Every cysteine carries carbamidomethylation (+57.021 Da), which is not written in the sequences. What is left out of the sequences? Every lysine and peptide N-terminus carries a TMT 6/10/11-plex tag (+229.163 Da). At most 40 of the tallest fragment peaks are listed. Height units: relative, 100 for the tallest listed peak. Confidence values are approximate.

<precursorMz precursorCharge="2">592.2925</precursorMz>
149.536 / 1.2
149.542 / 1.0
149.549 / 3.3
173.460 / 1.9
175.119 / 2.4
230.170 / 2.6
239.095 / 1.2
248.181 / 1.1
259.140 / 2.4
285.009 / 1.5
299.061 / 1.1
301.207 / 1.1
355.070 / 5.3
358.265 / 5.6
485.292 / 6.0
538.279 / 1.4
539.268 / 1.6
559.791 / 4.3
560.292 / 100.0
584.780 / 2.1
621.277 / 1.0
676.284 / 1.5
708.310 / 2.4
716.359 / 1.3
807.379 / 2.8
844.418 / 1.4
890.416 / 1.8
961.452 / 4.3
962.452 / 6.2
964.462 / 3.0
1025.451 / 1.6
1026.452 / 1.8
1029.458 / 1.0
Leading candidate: M(+15.99)VSGCQTR, good, 90%
Mods: oxidation on M1
Explained intensity: 67%
Bonds covered: 4 of 7
From protein: Leucine-rich repeat-containing protein 47 (LRRC47, Q8N1G4)
Protein's organism: Homo sapiens
Precursor neutral mass: 1182.570 Da
Residues whose order the peaks leave open: G4-T7
Peaks accounted for: 175.119: y1, 621.277: y5, 708.310: y6, 807.379: y7, 259.140: y2-NH3, 716.359: b5-CH4SO, 844.418: b6-CH4SO, 890.416: b6-H2O, 560.292: p-CH4SO 2+, 230.170: intact tag

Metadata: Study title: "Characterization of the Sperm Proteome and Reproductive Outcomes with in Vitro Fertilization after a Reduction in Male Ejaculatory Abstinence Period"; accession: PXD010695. Material from Homo sapiens was analysed. Experimental condition: material: sperm from semen; clinical group: normal. Protein digestion was performed with trypsin. Instrument: Orbitrap Fusion, HCD.